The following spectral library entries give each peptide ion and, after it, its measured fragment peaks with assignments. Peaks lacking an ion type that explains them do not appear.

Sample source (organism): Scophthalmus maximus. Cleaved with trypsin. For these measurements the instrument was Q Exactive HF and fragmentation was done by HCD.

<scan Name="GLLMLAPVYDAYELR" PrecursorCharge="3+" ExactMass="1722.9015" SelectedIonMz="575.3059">
<mz>136.076 143.118 171.112 284.195 563.287 580.314 599.363 651.349 766.382 929.443</mz>
<intensity>100 62 26 34 22 47 32 75 58 64</intensity>
<ion>"imm Y" "a2" "b2" "b3" "y9^2" "y4" "b6" "y5" "y6" "y7"</ion>
</scan>
How sure: 0.99

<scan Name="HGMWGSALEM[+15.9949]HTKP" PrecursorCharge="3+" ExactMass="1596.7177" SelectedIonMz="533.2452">
<mz>110.071 116.071 159.091 195.088 244.166 326.129 638.248 656.261 727.297 741.840 758.352 840.375</mz>
<intensity>73 100 22 20 12 12 27 24 53 23 18 17</intensity>
<ion>"imm H" "y1" "imm W" "b2" "y2" "b3" "b6-H2O" "b6" "b7" "b13^2" "y6" "b8"</ion>
</scan>
How sure: 0.99